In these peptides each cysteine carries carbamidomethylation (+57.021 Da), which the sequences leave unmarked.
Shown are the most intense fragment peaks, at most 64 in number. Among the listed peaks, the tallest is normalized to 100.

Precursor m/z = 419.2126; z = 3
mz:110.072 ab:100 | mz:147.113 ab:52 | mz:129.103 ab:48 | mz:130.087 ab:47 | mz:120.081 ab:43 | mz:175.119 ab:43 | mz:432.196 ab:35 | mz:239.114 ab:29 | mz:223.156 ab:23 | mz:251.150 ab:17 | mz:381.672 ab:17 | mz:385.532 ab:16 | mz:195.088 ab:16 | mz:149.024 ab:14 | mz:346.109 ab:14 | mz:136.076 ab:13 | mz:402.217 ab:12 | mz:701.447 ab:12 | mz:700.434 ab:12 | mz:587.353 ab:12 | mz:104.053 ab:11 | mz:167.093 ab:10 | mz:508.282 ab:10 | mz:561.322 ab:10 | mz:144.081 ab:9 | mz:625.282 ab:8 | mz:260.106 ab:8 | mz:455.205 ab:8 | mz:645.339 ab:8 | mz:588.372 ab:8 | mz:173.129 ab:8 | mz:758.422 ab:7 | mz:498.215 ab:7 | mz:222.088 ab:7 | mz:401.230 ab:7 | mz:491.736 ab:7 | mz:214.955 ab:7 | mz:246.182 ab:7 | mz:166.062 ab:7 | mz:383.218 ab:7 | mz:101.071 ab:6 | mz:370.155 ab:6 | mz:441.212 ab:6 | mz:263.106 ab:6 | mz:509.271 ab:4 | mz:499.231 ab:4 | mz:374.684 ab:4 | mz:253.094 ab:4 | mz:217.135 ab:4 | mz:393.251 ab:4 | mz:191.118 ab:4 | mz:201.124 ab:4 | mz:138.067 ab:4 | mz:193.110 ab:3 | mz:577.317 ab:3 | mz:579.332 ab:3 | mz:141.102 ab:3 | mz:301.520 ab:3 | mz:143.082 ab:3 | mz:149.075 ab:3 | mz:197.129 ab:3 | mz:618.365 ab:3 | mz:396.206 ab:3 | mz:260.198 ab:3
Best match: THMQLHDFVK
Match probability: 0.99
Molecular formula: C56H86N16O15S
Calculated monoisotopic mass: 1254.6179 Da
Share of listed intensity explained: 61%
Cleavages seen: 9 of 9
Species: Gallus gallus
Precursor neutral mass: 1254.616 Da
Fragment annotation: 147.11 -> y1+, 246.18 -> y2+, 393.25 -> y3+, 197.13 -> y3++, 508.28 -> y4+, 645.34 -> y5+, 758.42 -> y6+, 509.27 -> y8++, 385.53 -> y9+++, 239.11 -> b2+, 370.16 -> b3+, 498.22 -> b4+, 374.68 -> b6++, 432.20 -> b7++, 129.10 -> y1-H2O+, 130.09 -> y1-NH3+, 223.16 -> int. LH-CO, 251.15 -> int. LH, 253.09 -> int. HD, 260.11 -> int. MQ, 263.11 -> int. DF, 499.23 -> int. HDFV, 101.07 -> imm(Q), 104.05 -> imm(M), 110.07 -> imm(H), 120.08 -> imm(F)

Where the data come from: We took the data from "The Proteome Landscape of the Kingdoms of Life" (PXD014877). Sample conditions: organism: Gallus gallus; fraction: high-pH fraction 7. Digestion: trypsin. Instrument used: Q Exactive. Fragmentation used: HCD.